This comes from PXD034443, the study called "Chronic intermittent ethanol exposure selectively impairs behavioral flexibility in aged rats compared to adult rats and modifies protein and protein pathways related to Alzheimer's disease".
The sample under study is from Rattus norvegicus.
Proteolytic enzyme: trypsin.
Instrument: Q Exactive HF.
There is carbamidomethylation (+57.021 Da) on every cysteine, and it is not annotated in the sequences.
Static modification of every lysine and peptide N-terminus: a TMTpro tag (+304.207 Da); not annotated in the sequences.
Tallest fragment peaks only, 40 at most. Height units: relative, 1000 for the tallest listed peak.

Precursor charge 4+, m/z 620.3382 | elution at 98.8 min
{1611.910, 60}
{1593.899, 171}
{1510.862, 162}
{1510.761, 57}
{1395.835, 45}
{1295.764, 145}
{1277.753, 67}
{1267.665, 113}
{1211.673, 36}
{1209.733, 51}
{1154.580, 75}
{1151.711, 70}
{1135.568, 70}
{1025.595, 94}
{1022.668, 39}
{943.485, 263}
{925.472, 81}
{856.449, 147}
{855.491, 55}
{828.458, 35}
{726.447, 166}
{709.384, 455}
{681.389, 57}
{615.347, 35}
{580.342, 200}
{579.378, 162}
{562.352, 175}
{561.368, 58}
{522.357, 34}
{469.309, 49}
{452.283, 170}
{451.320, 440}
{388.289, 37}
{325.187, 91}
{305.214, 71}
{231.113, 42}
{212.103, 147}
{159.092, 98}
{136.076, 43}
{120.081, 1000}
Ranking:
1. FQEFSPNLWGLEFQK - almost certain, 99%
Formula: C106[13C]14H174N22[15N]4O30 | Calculated mass: 2477.3240 Da | Backbone bonds with an ion: 13 of 14 | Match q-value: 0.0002 | Neutral mass: 2477.324 Da | Residues the ladder does not order: P6-N7
Fragment matches: 451.320 is y1, 579.378 is y2, 726.447 is y3, 855.491 is y4, 1025.595 is y6, 1211.673 is y7, 452.283 is b1, 580.342 is b2, 709.384 is b3, 856.449 is b4, 943.485 is b5, 1154.580 is b7, 1267.665 is b8, 1510.761 is b10, 561.368 is y2-H2O, 562.352 is y2-NH3, 925.472 is b5-H2O, 681.389 is a3, 828.458 is a4, 212.103 is internal-PN, 325.187 is internal-PNL, 120.081 is immonium F, 159.092 is immonium W, 305.214 is cleaved tag